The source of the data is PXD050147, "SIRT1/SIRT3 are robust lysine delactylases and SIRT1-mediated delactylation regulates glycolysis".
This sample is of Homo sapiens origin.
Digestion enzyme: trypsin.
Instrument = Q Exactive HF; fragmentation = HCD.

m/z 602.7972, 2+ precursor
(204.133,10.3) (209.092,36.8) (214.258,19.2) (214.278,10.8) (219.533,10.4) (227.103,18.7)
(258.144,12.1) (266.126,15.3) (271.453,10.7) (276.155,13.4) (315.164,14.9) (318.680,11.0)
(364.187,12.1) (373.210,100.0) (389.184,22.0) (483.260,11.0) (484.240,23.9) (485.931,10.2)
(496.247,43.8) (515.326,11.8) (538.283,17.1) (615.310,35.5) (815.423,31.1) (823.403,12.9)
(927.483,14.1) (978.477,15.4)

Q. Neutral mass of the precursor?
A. Mass (neutral) 1203.580 Da, computed as (m/z − 1.00728) × 2.

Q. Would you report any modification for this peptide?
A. Yes, it bears lactylation on K4.

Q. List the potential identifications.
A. EPYK[Lactyl]NQPEK (90%)

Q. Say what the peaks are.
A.
* 209.09 = b2-H2O
* 227.10 = b2
* 258.14 = y2-H2O
* 276.16 = y2
* 315.16 = internal K[Lactyl]N
* 364.19 = internal YK[Lactyl]
* 373.21 = y3
* 483.26 = y4-H2O
* 484.24 = y4-NH3
* 538.28 = y8++
* 615.31 = y5
* 815.42 = y6
* 978.48 = y7